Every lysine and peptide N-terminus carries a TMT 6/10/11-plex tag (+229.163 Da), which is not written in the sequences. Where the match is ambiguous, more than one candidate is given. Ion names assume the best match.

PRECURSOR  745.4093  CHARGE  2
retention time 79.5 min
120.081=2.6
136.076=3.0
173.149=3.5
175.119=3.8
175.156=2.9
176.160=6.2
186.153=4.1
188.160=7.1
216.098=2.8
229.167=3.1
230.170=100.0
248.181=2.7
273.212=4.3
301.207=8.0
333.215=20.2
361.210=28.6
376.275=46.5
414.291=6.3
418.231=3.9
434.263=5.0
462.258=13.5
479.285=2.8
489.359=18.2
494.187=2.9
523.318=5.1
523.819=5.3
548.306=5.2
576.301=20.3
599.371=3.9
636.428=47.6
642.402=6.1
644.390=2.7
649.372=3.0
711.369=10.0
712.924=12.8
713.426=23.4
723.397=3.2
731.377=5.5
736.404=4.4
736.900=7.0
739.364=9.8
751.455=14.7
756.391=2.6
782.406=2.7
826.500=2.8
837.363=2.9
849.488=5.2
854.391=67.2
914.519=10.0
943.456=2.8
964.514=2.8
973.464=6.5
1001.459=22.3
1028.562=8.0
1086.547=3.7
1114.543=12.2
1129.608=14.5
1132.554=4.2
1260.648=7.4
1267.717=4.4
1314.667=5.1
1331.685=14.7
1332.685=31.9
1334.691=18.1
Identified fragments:
- y1 +K, 376.275
- y2 +L, 489.359
- y3 +F, 636.428
- y4 +D, 751.455
- y5 +Y, 914.519
- y6 +N, 1028.562
- y7 +T, 1129.608
- b1 +M, 361.210
- b2 +T, 462.258
- b3 +N, 576.301
- b4 +Y, 739.364
- b5 +D, 854.391
- b6 +F, 1001.459
- b7 +L, 1114.543
- b5-NH3, 837.363
- a1, 333.215
- a2, 434.263
- a3, 548.306
- a4, 711.369
- a6, 973.464
- a7, 1086.547
- parent-H2O(2+), 736.404
- parent-NH3(2+), 736.900
- TN internal, 216.098
- TNYD internal, 494.187
- imm. F, 120.081
- imm. Y, 136.076
- cleaved tag, 230.170
Possible sequences:
1) MTNYDFLK, probability 0.99
Mods: only the fixed ones | Calculated monoisotopic mass: 1488.8052 Da | Matched intensity: 69% | Bond coverage: 7 of 7 | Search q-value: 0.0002 | Precursor neutral mass: 1488.804 Da | Residues whose order the peaks leave open: none

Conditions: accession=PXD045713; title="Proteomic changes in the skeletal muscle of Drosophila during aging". Organism of origin: Drosophila melanogaster. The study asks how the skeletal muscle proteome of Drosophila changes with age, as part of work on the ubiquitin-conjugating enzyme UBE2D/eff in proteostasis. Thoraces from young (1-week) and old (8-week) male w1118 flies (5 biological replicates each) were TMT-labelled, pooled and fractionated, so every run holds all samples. The sample: run type: fraction series; strain: w1118; material: thorax (skeletal muscle), male; mixed conditions: age 1 week and 8 weeks; fraction: 1. Digestion of the proteins employed trypsin. MS/MS on Orbitrap Fusion, fragmentation by HCD.